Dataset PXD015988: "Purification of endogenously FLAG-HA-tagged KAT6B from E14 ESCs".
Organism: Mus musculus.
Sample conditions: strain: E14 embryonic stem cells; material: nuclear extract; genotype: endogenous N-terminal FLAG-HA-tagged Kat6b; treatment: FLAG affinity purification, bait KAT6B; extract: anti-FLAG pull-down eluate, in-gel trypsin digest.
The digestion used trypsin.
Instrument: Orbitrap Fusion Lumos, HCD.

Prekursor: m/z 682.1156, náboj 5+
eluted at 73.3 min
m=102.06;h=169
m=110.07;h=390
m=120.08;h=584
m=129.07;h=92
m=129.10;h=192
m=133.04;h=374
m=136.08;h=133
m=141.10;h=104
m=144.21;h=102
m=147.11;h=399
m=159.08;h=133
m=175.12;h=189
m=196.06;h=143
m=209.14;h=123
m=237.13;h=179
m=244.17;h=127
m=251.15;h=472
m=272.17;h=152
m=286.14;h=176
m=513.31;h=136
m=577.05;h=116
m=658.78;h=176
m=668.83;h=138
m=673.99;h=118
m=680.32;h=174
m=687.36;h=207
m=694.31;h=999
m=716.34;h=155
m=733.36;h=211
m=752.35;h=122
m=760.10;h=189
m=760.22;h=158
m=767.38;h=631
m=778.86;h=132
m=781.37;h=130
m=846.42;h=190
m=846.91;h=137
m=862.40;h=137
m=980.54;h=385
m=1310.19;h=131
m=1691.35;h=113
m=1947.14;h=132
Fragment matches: 694.31: b12++ | 767.38: y15++ | 110.07: Imm-H | 980.54: y9 | 133.04: Imm-C(cam) | 687.36: y14++ | 846.42: y17++ | 175.12: y1 | 286.14: DIG internal | 658.78: b11++ | 102.06: a1 | 272.17: y2 | 513.31: y4 | 136.08: Imm-Y | 159.08: SA internal | 673.99: y20+++ | 129.07: GA internal
Ranked matches:
- EHYLRDDIGC(cam)GAPAC(cam)SAC(cam)GGAHAGPALELQPR (prob. 90%)
Elemental formula: C141H220N46O47S3 | Calculated monoisotopic mass: 3405.5401 Da | Explained intensity: 50% | Species: Mus musculus | Observed mass: 3405.542 Da | Residues the ladder does not order: E1-G11, P13-C15, S16-A17, G19-A23, G24-E28, L29-Q30